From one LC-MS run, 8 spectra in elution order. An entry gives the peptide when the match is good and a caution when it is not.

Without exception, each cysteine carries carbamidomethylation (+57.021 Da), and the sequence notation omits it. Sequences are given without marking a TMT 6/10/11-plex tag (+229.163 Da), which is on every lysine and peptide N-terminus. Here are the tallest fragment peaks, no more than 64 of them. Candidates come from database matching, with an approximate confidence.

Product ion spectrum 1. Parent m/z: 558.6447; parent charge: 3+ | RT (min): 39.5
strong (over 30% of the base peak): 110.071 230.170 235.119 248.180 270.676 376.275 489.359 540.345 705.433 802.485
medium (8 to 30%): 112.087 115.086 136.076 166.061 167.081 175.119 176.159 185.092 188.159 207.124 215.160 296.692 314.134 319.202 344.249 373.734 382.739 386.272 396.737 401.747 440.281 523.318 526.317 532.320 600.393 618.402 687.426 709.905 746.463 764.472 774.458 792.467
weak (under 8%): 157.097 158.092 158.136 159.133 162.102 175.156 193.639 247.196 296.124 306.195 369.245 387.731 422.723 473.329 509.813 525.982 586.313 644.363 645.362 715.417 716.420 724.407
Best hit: RAT[+79.9663]PHPSELK 99%
Molecular formula: C65[13C]8H123N18[15N]2O22P; Source protein: Protein scribble homolog (SCRIB, Q14160); Residues: 473-482; Neutral mass: 1672.912 Da
Interpreted peaks:
376.28	y1
489.36	y2
618.40	y3
705.43	y4
802.49	y5
401.75	y5(2+)
386.27	b1
193.64	b1(2+)
600.39	y3-H2O
687.43	y4-H2O
440.28	b2-NH3
540.35	b3-H3PO4
270.68	b3-H3PO4(2+)
319.20	b4-H3PO4(2+)
774.46	b5-H3PO4
387.73	b5-H3PO4(2+)
525.98	precursor-H3PO4(3+)
157.10	internal PS-CO
167.08	internal PS-H2O
185.09	internal PS
207.12	internal PH-CO
235.12	internal PH
296.12	internal PSE-H2O
314.13	internal PSE
110.07	imm(H)
112.09	imm(R-NH3)
230.17	whole tag
526.32	precursor-H3PO4(3+) M+1

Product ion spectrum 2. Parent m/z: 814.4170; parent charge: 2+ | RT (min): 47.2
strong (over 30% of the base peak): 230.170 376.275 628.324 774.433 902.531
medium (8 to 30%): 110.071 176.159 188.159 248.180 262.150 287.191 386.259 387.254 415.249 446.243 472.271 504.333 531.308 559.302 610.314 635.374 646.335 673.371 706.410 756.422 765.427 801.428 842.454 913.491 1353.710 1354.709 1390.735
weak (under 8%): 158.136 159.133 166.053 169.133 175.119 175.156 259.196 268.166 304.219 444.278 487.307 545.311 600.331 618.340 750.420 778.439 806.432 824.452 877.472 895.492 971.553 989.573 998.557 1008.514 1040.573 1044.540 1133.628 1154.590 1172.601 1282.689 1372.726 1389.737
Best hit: GQGSS[+79.9663]PVAMQK 98%
Molecular formula: C60[13C]8H117N16[15N]2O23PS; Source protein: Vinculin (VCL, P18206); Residues: 342-352; Neutral mass: 1626.819 Da
Interpreted peaks:
376.28	y1
504.33	y2
635.37	y3
706.41	y4
902.53	y6
287.19	b1
415.25	b2
472.27	b3
559.30	b4
487.31	y2-NH3
971.55	y7-H3PO4
628.32	b5-H3PO4
824.45	b7-H3PO4
1154.59	b10-H3PO4
259.20	a1
387.25	a2
444.28	a3
531.31	a4
765.43	precursor-H3PO4(2+)
268.17	internal PVA
230.17	whole tag

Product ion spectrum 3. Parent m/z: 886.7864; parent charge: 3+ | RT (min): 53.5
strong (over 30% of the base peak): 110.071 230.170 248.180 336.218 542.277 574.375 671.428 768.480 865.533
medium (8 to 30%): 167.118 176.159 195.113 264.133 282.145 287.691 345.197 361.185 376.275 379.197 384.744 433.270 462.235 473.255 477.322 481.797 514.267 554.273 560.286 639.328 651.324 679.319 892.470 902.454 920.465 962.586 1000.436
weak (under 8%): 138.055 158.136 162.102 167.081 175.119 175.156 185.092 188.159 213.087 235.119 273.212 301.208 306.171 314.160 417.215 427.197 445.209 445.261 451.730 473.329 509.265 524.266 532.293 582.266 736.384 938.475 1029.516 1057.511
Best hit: DQS[+79.9663]PPPSPPPSYHPPPPPTK 45%; or DQSPPPS[+79.9663]PPPSYHPPPPPTK 30%; or DQSPPPSPPPS[+79.9663]YHPPPPPTK 15%
Source protein: NHS-like protein 3 (NHSL3, Q9P206); Residues: 667-686; Neutral mass: 2657.337 Da
Interpreted peaks (first sequence):
376.28	y1
477.32	y2
574.38	y3
287.69	y3(2+)
671.43	y4
336.22	y4(2+)
768.48	y5
384.74	y5(2+)
865.53	y6
433.27	y6(2+)
962.59	y7
481.80	y7(2+)
345.20	b1
473.26	b2
542.28	b3-H3PO4
639.33	b4-H3PO4
736.38	b5-H3PO4
920.47	b7-H3PO4
1000.44	b7-H2O
445.26	a2
167.08	internal PS-H2O
167.12	internal PP-CO
185.09	internal PS
195.11	internal PP
235.12	internal HP
264.13	internal PPS-H2O
282.15	internal PPS
379.20	internal PPPS
445.21	internal PPSY
582.27	internal PPSYH
679.32	internal PPPSYH
110.07	imm(H)
230.17	whole tag

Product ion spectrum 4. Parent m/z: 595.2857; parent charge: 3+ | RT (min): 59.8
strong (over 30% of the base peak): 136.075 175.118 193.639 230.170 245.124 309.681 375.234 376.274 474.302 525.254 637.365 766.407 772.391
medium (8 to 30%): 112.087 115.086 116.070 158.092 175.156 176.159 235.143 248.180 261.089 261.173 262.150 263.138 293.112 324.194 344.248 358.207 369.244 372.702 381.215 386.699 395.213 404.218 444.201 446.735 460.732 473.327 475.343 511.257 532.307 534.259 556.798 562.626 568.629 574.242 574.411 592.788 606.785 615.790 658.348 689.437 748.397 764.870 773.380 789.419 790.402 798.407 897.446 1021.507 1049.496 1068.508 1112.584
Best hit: RYS[+79.9663]GNMEYVISR 99%
Molecular formula: C71[13C]4H120N20[15N]O25PS; Source protein: Serine/threonine-protein kinase LATS1 (LATS1, O95835); Residues: 276-287; Neutral mass: 1782.835 Da
Interpreted peaks:
175.12	y1
262.15	y2
375.23	y3
474.30	y4
637.37	y5
766.41	y6
897.45	y7
1068.51	y9
193.64	b1(2+)
444.20	b5(2+)
574.24	b7(2+)
158.09	y1-NH3
245.12	y2-NH3
358.21	y3-NH3
748.40	y6-H2O
532.31	b2-NH3
309.68	b3-H3PO4(2+)
789.42	b5-H3PO4
395.21	b5-H3PO4(2+)
460.73	b6-H3PO4(2+)
1049.50	b7-H3PO4
525.25	b7-H3PO4(2+)
606.79	b8-H3PO4(2+)
562.63	precursor-H3PO4(3+)
235.14	internal YV-CO
261.09	internal ME
263.14	internal YV
293.11	internal EY
112.09	imm(R-NH3)
136.08	imm(Y)
230.17	whole tag

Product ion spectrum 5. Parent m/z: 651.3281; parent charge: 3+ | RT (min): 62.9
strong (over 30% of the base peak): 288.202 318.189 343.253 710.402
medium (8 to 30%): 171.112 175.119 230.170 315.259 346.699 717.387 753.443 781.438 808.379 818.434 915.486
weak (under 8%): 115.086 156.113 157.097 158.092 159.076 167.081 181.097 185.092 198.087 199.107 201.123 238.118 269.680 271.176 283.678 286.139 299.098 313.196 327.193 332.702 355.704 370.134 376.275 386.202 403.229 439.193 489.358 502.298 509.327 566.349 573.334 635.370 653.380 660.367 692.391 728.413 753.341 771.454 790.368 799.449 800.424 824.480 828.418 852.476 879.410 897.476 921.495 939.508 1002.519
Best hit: LPS[+79.9663]GSGAASPTGSAVDIR 99%
Molecular formula: C76[13C]4H136N22[15N]O31P; Source protein: Neuroblast differentiation-associated protein AHNAK (AHNAK, Q09666); Residues: 208-225; Neutral mass: 1950.962 Da
Interpreted peaks:
175.12	y1
288.20	y2
403.23	y3
502.30	y4
573.33	y5
660.37	y6
717.39	y7
818.43	y8
915.49	y9
1002.52	y10
343.25	b1
808.38	b6
879.41	b7
158.09	y1-NH3
271.18	y2-NH3
386.20	y3-NH3
800.42	y8-H2O
897.48	y9-H2O
509.33	b3-H3PO4
566.35	b4-H3PO4
653.38	b5-H3PO4
710.40	b6-H3PO4
790.37	b6-H2O
781.44	b7-H3PO4
852.48	b8-H3PO4
939.51	b9-H3PO4
315.26	a1
157.10	internal SP-CO
159.08	internal AS
167.08	internal SP-H2O
171.11	internal AV
181.10	internal PT-H2O
185.09	internal SP
199.11	internal PT
286.14	internal SPT
230.17	whole tag

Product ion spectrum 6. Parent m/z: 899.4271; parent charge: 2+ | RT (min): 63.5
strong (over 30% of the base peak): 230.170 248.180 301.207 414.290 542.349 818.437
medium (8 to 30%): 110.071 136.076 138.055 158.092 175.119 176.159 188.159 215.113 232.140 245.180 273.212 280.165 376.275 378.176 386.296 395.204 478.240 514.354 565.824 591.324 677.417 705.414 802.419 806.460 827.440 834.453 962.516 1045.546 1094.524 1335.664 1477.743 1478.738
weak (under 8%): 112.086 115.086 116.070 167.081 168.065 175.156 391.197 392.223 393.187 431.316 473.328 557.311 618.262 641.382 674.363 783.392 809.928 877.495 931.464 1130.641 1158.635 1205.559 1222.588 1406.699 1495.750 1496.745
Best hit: ALQYEQT[+79.9663]LM[+15.9949]YGR 99%
Molecular formula: C73[13C]4H122N18[15N]O26PS; Source protein: Chloride channel protein 2 (CLCN2, P51788); Residues: 14-25; Neutral mass: 1796.840 Da
Interpreted peaks:
175.12	y1
232.14	y2
395.20	y3
301.21	b1
414.29	b2
542.35	b3
705.41	b4
834.45	b5
962.52	b6
158.09	y1-NH3
215.11	y2-NH3
378.18	y3-NH3
478.24	y4-CH4SO
591.32	y5-CH4SO
1045.55	b7-H3PO4
1158.64	b8-H3PO4
273.21	a1
386.30	a2
514.35	a3
677.42	a4
806.46	a5
112.09	imm(R-NH3)
136.08	imm(Y)
230.17	whole tag

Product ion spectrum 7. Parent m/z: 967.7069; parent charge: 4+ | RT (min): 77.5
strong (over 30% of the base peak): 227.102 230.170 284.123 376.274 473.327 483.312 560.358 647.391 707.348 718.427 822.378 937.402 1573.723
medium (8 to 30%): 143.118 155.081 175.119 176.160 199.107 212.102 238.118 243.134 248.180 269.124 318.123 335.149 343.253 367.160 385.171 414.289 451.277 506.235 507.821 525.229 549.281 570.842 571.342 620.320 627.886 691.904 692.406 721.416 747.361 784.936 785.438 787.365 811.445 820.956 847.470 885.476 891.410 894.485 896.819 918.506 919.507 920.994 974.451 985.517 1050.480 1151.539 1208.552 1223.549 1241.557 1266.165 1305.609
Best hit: LAS[+79.9663]PSGSTSSGLEVVAPEGTSAPGGGPGTLDDSATICR 90%
Molecular formula: C154[13C]4H261N43[15N]O64PS; Source protein: Transcription intermediary factor 1-beta (TRIM28, Q13263); Residues: 592-629; Neutral mass: 3866.798 Da
Interpreted peaks:
175.12	y1
335.15	y2
549.28	y4
620.32	y5
707.35	y6
822.38	y7
937.40	y8
1050.48	y9
1151.54	y10
1208.55	y11
1305.61	y12
1573.72	y16
787.37	y16(2+)
343.25	b1
414.29	b2
1241.56	b11
318.12	y2-NH3
483.31	b3-H3PO4
747.36	b5-H2O
811.45	b7-H3PO4
891.41	b7-H2O
1223.55	b11-H2O
212.10	internal PGG
269.12	internal PGGG
284.12	internal PEG
385.17	internal PEGT
230.17	whole tag

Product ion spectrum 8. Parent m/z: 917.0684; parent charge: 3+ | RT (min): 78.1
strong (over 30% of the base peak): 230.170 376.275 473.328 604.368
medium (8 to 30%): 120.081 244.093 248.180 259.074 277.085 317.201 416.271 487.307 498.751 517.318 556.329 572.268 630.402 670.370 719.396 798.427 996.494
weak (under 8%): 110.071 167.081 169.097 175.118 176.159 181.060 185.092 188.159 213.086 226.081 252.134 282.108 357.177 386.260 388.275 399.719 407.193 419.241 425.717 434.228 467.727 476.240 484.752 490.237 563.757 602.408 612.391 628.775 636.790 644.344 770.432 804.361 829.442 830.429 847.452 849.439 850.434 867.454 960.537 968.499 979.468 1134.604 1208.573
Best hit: SVAS[+79.9663]NQS[+79.9663]EM[+15.9949]EFSSLQDMPK 90%
Molecular formula: C103[13C]8H181N25[15N]2O45P2S2; Source protein: Cell cycle and apoptosis regulator protein 2 (CCAR2, Q8N163); Residues: 675-693; Neutral mass: 2748.183 Da
Interpreted peaks:
376.28	y1
473.33	y2
604.37	y3
719.40	y4
847.45	y5
960.54	y6
1134.60	y8
317.20	b1
416.27	b2
487.31	b3
829.44	y5-H2O
830.43	y5-NH3
556.33	b4-H3PO4
670.37	b5-H3PO4
798.43	b6-H3PO4
388.28	a2
244.09	internal QD
259.07	internal EM[+15.9949]-H2O
277.09	internal EM[+15.9949]
357.18	internal LQD
120.08	imm(F)
230.17	whole tag

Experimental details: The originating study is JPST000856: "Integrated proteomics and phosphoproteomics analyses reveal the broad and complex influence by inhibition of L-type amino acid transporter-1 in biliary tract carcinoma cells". Sample species: Homo sapiens. Cells treated with JPH203 for 1 day; proteins digested, TMT-labelled, phosphopeptides enriched by immobilized metal affinity chromatography (IMAC) or whole proteome analysed; fractionated; LC-MS/MS on Q Exactive with MS2-based TMT quantitation. Sample conditions: strain: KKU-213; material: biliary tract cancer cells; extract: IMAC phosphopeptide enrichment. Protein cleavage by trypsin. Acquired on Q Exactive.